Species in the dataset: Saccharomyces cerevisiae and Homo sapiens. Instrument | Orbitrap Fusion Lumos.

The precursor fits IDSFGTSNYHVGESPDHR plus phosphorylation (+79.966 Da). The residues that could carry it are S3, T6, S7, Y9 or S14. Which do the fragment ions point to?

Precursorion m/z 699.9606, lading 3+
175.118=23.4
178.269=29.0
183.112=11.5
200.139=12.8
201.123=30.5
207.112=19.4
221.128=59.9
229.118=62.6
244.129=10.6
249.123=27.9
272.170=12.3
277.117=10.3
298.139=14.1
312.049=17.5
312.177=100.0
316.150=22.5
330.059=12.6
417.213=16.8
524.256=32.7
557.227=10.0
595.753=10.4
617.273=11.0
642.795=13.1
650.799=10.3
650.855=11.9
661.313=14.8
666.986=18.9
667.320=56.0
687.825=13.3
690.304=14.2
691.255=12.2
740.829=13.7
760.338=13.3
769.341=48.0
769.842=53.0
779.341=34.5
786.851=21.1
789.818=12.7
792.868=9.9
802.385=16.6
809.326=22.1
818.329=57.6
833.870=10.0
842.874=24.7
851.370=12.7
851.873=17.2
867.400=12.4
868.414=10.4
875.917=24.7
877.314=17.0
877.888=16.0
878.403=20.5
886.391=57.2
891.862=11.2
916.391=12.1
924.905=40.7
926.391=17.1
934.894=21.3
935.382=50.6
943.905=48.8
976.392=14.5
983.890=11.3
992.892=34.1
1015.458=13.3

y5 at 691.255, y7 at 877.314 and y8 at 976.392 can be explained by S14 but not by Y9. Compatible with y5 at 691.255, y7 at 877.314 and y8 at 976.392: S14. Not compatible: S7. Take y5 at 691.255, y7 at 877.314 and y8 at 976.392: this evidence fits S14 and not T6. The location is S14: IDSFGTSNYHVGES[Phospho]PDHR.

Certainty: high, 99%
Fragment annotation: 175.118 [y1] | 312.177 [y2] | 524.256 [y4] | 691.255 [y5] | 877.314 [y7] | 976.392 [y8] | 557.227 [y9^2] | 789.818 [y13^2] | 818.329 [y14^2] | 891.862 [y15^2] | 935.382 [y16^2] | 992.892 [y17^2] | 229.118 [b2] | 316.150 [b3] | 779.341 [y7-H3PO4] | 878.403 [y8-H3PO4] | 1015.458 [y9-H3PO4] | 740.829 [y13-H3PO4^2] | 769.341 [y14-H3PO4^2] | 809.326 [y14-H2O^2] | 842.874 [y15-H3PO4^2] | 886.391 [y16-H3PO4^2] | 943.905 [y17-H3PO4^2] | 983.890 [y17-H2O^2] | 298.139 [b3-H2O] | 690.304 [b7-H2O] | 201.123 [a2] | 769.842 [y14-H3PO4^2 isotope]